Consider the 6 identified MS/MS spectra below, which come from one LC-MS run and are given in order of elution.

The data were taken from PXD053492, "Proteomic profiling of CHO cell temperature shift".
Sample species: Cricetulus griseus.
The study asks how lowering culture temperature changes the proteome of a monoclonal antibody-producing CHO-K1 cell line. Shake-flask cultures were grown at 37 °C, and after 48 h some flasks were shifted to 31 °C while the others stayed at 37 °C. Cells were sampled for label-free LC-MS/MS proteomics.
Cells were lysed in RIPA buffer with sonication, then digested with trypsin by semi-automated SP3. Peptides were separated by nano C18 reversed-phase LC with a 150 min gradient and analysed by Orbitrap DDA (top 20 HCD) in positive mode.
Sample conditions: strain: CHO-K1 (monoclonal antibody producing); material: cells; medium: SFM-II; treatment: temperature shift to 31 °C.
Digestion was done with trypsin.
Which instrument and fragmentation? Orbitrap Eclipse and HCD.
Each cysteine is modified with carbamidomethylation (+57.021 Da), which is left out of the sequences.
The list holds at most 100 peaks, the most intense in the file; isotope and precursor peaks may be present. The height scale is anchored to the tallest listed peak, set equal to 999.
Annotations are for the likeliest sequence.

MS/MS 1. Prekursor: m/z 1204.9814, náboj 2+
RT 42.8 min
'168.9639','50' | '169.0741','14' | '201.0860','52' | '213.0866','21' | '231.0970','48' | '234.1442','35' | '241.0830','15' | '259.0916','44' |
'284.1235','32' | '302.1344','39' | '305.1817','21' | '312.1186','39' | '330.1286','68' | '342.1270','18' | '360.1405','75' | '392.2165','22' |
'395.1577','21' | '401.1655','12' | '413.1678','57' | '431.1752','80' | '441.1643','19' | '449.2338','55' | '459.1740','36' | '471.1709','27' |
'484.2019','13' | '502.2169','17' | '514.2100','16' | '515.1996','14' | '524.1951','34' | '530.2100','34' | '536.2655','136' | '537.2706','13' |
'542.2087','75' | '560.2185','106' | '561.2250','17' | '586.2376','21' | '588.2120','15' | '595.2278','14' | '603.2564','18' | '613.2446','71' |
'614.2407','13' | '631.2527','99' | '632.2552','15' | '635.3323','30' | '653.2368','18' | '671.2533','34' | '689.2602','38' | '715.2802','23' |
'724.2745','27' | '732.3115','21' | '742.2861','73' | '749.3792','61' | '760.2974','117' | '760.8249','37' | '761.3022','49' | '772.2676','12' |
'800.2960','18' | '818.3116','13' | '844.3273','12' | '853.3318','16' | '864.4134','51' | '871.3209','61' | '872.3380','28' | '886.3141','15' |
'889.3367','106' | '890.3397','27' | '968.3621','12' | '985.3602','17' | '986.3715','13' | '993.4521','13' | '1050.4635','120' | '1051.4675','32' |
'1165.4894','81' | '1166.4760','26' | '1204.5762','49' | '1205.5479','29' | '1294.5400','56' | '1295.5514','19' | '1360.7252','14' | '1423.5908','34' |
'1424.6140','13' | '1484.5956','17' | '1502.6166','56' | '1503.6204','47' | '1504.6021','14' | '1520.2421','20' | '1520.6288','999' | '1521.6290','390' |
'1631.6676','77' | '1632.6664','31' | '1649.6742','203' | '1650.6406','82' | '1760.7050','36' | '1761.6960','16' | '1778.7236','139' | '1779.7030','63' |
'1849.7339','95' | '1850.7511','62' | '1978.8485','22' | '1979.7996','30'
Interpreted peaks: 234.1442 -> y2+ +SK | 305.1817 -> y3+ +A | 392.2165 -> y4+ +S | 449.2338 -> y5+ +G | 536.2655 -> y6+ +S | 635.3323 -> y7+ +V | 749.3792 -> y8+ +N | 864.4134 -> y9+ +D | 993.4521 -> y10+ +E | 1050.4635 -> y11+ +G | 1165.4894 -> y12+ +D | 1294.5400 -> y13+ +E | 1423.5908 -> y14+ +E | 1520.6288 -> y15+ +P | 760.8249 -> y15++ | 1649.6742 -> y16+ +E | 1778.7236 -> y17+ +E | 1849.7339 -> y18+ +A | 201.0860 -> b2+ +AE | 302.1344 -> b3+ +T | 431.1752 -> b4+ +E | 560.2185 -> b5+ +E | 631.2527 -> b6+ +A | 760.2974 -> b7+ +E | 889.3367 -> b8+ +E | 1502.6166 -> y15-H2O+ | 1631.6676 -> y16-H2O+ | 1760.7050 -> y17-H2O+ | 284.1235 -> b3-H2O+ | 413.1678 -> b4-H2O+ | 542.2087 -> b5-H2O+ | 613.2446 -> b6-H2O+ | 742.2861 -> b7-H2O+ | 871.3209 -> b8-H2O+ | 603.2564 -> a6+ | 213.0866 -> internal ET-H2O | 231.0970 -> internal ET | 241.0830 -> internal EE-H2O | 259.0916 -> internal EE | 312.1186 -> internal EEA-H2O | 330.1286 -> internal EEA | 342.1270 -> internal ETE-H2O | 360.1405 -> internal ETE | 459.1740 -> internal EEAE | 471.1709 -> internal PEED | 537.2706 -> y6+ 13C | 561.2250 -> b5+ 13C | 632.2552 -> b6+ 13C | 761.3022 -> b7+ 13C | 890.3397 -> b8+ 13C | 1051.4675 -> y11+ 13C | 1295.5514 -> y13+ 13C | 1503.6204 -> y15-H2O+ 13C | 1521.6290 -> y15+ 13C | 1632.6664 -> y16-H2O+ 13C | 1761.6960 -> y17-H2O+ 13C | 1850.7511 -> y18+ 13C
Suggested sequence: AETEEAEEPEEDGEDNVSGSASK
P(correct): 99%
Also possible: none
Monoisotopic mass: 2407.9623 Da

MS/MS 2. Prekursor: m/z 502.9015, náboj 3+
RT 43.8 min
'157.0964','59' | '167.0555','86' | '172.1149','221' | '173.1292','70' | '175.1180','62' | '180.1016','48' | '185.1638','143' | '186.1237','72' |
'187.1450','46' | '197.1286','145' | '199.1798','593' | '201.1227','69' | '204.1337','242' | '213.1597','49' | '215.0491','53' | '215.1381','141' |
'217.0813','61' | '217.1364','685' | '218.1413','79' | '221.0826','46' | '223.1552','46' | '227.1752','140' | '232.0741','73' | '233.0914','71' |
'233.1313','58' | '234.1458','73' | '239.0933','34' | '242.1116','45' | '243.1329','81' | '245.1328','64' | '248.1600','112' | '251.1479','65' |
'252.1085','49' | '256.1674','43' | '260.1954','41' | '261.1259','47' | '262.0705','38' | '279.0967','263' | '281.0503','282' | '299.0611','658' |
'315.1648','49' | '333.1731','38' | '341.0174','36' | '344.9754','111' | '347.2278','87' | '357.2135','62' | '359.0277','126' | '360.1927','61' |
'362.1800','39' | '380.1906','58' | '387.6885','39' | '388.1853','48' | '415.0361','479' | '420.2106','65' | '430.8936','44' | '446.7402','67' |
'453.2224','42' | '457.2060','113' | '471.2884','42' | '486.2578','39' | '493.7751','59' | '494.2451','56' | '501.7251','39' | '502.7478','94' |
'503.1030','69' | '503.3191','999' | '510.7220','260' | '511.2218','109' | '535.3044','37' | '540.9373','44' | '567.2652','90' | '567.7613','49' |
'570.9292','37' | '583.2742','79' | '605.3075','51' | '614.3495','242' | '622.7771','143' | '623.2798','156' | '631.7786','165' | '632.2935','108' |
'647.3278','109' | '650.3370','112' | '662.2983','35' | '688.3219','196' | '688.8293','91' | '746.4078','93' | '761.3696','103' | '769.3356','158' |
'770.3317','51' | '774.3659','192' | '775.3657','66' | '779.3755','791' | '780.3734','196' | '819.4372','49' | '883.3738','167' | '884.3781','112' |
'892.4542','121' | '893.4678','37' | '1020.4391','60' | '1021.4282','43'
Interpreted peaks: 204.1337 -> y2+ +GK | 333.1731 -> y3+ +E | 420.2106 -> y4+ +S | 583.2742 -> y5+ +Y | 769.3356 -> y7+ +GE | 883.3738 -> y8+ +N | 1020.4391 -> y9+ +H | 510.7220 -> y9++ | 567.2652 -> y10++ +L | 631.7786 -> y11++ +E | 688.3219 -> y12++ +I | 245.1328 -> b2+ +MI | 186.1237 -> y2-H2O+ | 315.1648 -> y3-H2O+ | 622.7771 -> y11-H2O++ | 623.2798 -> y11-NH3++ | 217.1364 -> a2+ | 362.1800 -> internal ELH-H2O | 380.1906 -> internal ELH | 218.1413 -> a2+ 13C | 511.2218 -> y9++ 13C | 688.8293 -> y12++ 13C | 884.3781 -> y8+ 13C
Suggested sequence: MIELHNGEYSEGK
P(correct): 99%
Also possible: none
Monoisotopic mass: 1505.6820 Da

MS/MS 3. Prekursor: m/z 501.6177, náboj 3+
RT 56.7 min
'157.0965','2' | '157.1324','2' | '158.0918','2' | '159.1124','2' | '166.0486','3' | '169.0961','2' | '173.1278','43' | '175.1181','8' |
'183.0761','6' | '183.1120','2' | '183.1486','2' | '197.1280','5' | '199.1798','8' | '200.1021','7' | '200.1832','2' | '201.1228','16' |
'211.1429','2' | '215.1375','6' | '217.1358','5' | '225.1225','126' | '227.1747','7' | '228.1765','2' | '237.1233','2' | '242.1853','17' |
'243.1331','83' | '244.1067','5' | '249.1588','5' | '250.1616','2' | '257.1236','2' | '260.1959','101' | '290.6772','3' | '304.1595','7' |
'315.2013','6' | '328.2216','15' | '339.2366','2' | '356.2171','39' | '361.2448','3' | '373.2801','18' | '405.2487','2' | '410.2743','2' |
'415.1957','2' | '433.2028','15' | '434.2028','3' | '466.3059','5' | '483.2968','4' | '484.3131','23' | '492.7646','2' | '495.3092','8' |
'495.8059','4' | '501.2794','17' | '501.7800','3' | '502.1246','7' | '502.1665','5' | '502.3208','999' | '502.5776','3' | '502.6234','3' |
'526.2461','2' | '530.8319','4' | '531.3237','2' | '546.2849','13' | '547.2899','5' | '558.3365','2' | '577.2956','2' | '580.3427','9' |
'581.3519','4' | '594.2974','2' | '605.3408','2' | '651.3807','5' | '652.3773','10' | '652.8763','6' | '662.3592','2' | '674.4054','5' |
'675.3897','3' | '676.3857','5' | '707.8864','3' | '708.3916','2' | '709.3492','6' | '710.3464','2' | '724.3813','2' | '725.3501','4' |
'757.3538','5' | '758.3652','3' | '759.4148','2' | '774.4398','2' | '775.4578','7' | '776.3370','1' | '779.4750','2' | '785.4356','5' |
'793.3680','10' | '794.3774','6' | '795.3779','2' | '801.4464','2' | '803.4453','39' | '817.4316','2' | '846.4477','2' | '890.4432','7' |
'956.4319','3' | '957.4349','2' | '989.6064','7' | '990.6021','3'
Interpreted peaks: 315.2013 -> y3+ +PAK | 580.3427 -> y6+ +PPA | 290.6772 -> y6++ | 651.3807 -> y7+ +A | 779.4750 -> y8+ +K | 989.6064 -> y10+ +PL | 495.3092 -> y10++ | 530.8319 -> y11++ +A | 652.3773 -> y13++ +GW | 200.1021 -> b2+ +AQ | 257.1236 -> b3+ +G | 724.3813 -> b7+ | 201.1228 -> y2-NH3+ | 707.8864 -> y14-NH3++ | 183.0761 -> b2-NH3+ | 652.8763 -> y13++ 13C | 708.3916 -> y14-NH3++ 13C | 990.6021 -> y10+ 13C
Suggested sequence: AQGWAPLKAPPAPAK
P(correct): 90%
Also possible: none
Monoisotopic mass: 1501.8405 Da
Likely interfering peptide: KLYGDTDYLEER, charge 3, m/z 501.24; its peaks: 175.1181 -> y1+ | 242.1853 -> b2+ | 304.1595 -> y2+ | 405.2487 -> b3+ | 433.2028 -> y3+ | 546.2849 -> y4+ | 577.2956 -> b5+ | 709.3492 -> y5+ | 793.3680 -> b7+ | 956.4319 -> b8+

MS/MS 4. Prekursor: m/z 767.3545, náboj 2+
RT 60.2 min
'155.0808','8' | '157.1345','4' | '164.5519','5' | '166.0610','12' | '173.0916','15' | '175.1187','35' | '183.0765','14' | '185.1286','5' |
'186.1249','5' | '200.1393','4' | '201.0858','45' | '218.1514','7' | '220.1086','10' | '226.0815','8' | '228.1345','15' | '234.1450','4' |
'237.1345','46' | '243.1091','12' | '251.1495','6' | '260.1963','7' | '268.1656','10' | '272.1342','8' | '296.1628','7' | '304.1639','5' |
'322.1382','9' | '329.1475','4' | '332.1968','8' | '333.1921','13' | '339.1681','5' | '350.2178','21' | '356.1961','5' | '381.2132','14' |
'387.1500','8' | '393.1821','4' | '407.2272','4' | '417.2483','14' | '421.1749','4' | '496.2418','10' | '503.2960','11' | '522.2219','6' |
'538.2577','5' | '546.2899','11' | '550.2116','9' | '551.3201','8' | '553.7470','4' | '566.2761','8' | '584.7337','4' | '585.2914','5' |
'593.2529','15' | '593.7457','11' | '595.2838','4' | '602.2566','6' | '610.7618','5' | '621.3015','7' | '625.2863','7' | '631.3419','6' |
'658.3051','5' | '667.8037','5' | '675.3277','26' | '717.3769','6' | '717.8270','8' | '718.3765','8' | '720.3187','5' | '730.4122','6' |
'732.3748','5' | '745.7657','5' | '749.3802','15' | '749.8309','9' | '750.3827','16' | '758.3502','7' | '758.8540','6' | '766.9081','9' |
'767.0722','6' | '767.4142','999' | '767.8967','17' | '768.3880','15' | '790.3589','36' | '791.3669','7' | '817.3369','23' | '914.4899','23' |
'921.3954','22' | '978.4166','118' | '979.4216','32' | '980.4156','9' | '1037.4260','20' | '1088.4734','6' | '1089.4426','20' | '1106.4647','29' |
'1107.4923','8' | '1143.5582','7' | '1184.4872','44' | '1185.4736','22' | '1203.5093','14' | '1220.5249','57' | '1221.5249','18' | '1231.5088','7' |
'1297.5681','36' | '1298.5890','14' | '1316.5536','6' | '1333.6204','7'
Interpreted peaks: 175.1187 -> y1+ +R | 817.3369 -> y6+ | 1037.4260 -> y8+ +GY | 1184.4872 -> y9+ +F | 1297.5681 -> y10+ +L | 717.8270 -> y11++ +H | 237.1345 -> b2+ +VH | 350.2178 -> b3+ +L | 717.3769 -> b6+ +FGY | 758.3502 -> p-H2O++ | 758.8540 -> p-H2O++ 13C
Suggested sequence: VHLFGYPCCQPR
P(correct): 99%
Also possible: none
Monoisotopic mass: 1532.7017 Da
Likely interfering peptide: EAINQGMDEELER, charge 2, m/z 767.34; its peaks: 201.0858 -> b2+ | 546.2899 -> y4+ | 675.3277 -> y5+ | 790.3589 -> y6+ | 921.3954 -> y7+ | 978.4166 -> y8+ | 1220.5249 -> y10+

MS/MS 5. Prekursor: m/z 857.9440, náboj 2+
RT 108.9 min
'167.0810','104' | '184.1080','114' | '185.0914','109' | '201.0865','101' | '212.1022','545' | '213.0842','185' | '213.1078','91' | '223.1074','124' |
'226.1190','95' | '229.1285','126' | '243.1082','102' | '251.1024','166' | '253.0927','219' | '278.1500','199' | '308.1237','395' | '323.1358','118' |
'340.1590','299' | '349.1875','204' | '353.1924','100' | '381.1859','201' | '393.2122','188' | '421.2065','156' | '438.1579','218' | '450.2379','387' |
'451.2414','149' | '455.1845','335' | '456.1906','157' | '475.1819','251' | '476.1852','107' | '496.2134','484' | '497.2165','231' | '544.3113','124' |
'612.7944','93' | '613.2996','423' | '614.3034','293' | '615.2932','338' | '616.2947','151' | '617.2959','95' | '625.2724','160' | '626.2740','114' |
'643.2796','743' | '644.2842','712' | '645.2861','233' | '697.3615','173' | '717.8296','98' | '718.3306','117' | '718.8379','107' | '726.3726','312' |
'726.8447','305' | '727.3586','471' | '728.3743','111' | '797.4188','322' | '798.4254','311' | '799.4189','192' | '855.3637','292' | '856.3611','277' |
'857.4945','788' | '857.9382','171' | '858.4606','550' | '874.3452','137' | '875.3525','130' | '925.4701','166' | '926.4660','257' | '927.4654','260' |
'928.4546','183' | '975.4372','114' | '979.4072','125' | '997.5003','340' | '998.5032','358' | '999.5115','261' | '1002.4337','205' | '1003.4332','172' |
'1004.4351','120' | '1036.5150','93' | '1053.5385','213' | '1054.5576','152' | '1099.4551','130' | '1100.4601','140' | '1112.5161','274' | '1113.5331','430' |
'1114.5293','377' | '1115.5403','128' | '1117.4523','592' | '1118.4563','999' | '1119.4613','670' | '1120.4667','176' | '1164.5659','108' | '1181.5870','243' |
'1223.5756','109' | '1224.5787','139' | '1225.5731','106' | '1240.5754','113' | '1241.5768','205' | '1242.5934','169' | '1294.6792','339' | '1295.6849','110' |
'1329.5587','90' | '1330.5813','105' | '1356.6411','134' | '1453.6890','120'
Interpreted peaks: 697.3615 -> y5+ | 925.4701 -> y7+ +DI | 1053.5385 -> y8+ +Q | 1181.5870 -> y9+ +Q | 1294.6792 -> y10+ +L | 251.1024 -> b2+ +SY | 308.1237 -> b3+ +G | 421.2065 -> b4+ +I | 1036.5150 -> y8-NH3+ | 1164.5659 -> y9-NH3+ | 223.1074 -> a2+ | 393.2122 -> a4+ | 857.9382 -> p++ | 1295.6849 -> y10+ 13C
Suggested sequence: SYGILQQDIFQFQK
P(correct): 90%
Also possible: none
Monoisotopic mass: 1713.8726 Da
Likely interfering peptide: GSVHDFPDFDPNQDAEALYTAMK, charge 3, m/z 856.71; its peaks: 349.1875 -> y3+ | 381.1859 -> b4+ | 450.2379 -> y4+ | 496.2134 -> b5+ | 613.2996 -> y5+ | 643.2796 -> b6+ | 797.4188 -> y7+ | 855.3637 -> b8+ | 926.4660 -> y8+ | 997.5003 -> y9+ | 1002.4337 -> b9+ | 1117.4523 -> b10+

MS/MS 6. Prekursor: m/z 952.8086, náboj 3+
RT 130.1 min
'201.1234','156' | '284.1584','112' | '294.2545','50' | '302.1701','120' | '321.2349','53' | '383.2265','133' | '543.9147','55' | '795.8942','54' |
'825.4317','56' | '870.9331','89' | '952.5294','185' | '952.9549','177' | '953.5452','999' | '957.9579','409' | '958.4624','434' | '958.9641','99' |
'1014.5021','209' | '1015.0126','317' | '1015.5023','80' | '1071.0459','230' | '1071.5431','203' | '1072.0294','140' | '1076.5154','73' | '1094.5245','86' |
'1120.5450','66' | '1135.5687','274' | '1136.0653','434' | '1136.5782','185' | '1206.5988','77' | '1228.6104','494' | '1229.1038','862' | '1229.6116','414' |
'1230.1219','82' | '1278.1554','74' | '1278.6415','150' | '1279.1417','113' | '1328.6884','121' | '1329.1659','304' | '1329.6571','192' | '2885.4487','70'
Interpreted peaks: 870.9331 -> y13++ | 957.9579 -> y15++ +SS | 1014.5021 -> y16++ +I | 1071.0459 -> y17++ +L | 1135.5687 -> y18++ +E | 1228.6104 -> y19++ +W | 1278.1554 -> y20++ +V | 1328.6884 -> y21++ +T | 201.1234 -> b2+ +TV | 302.1701 -> b3+ +T | 284.1584 -> b3-H2O+ | 383.2265 -> b4-H2O+ | 958.4624 -> y15++ 13C | 958.9641 -> y15++ 13C2 | 1015.0126 -> y16++ 13C | 1071.5431 -> y17++ 13C | 1136.0653 -> y18++ 13C | 1229.1038 -> y19++ 13C | 1229.6116 -> y19++ 13C2 | 1230.1219 -> y19++ 13C3
Suggested sequence: TVTVWELISSEYFTEEQRQELLR
P(correct): 90%
Also possible: none
Monoisotopic mass: 2855.4341 Da